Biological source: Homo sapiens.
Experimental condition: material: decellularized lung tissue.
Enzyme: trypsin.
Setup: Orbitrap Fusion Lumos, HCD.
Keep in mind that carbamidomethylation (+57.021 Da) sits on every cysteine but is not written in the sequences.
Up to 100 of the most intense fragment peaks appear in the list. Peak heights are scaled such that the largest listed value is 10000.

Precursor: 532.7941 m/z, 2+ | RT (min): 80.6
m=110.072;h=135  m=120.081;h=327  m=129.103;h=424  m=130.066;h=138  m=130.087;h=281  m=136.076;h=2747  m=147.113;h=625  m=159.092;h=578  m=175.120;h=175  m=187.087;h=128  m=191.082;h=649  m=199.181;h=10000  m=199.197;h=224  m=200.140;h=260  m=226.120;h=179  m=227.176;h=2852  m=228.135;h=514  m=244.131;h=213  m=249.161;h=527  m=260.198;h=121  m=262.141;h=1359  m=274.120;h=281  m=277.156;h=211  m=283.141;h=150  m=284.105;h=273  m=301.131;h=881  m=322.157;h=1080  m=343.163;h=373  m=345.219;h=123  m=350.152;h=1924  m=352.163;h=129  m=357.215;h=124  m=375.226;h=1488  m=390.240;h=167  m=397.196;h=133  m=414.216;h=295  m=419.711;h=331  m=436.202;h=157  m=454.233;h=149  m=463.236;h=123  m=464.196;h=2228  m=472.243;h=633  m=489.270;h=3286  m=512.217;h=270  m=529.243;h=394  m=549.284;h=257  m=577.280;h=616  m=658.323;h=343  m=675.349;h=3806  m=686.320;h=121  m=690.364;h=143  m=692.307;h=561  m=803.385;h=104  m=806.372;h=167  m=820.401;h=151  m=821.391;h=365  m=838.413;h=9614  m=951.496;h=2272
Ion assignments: 147.113 = y1, 262.141 = y2, 375.226 = y3, 489.270 = y4, 675.349 = y5, 838.413 = y6, 419.711 = y6(2+), 951.496 = y7, 227.176 = b2, 390.240 = b3, 690.364 = b5, 129.103 = y1-H2O, 130.087 = y1-NH3, 244.131 = y2-H2O, 357.215 = y3-H2O, 472.243 = y4-NH3, 658.323 = y5-NH3, 820.401 = y6-H2O, 821.391 = y6-NH3, 199.181 = a2, 200.140 = int(NL-CO), 228.135 = int(NL), 249.161 = int(LY-CO), 277.156 = int(LY), 301.131 = int(WN), 322.157 = int(YW-CO), 343.163 = int(NLD), 350.152 = int(YW), 414.216 = int(WNL), 463.236 = int(LYW), 464.196 = int(YWN), 529.243 = int(WNLD), 577.280 = int(LYWN), 136.076 = imm(Y), 159.092 = imm(W)
Top hit: LLYWNLDK, confident
Modifications: none | Calculated monoisotopic mass: 1063.5702 Da | Share of listed intensity explained: 91% | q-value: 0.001 | Protein match: Laminin subunit alpha-3 (LAMA3, Q16787) | Protein positions: 615-622 | Species: Homo sapiens | Measured neutral mass: 1063.574 Da | Order not shown by the fragments: none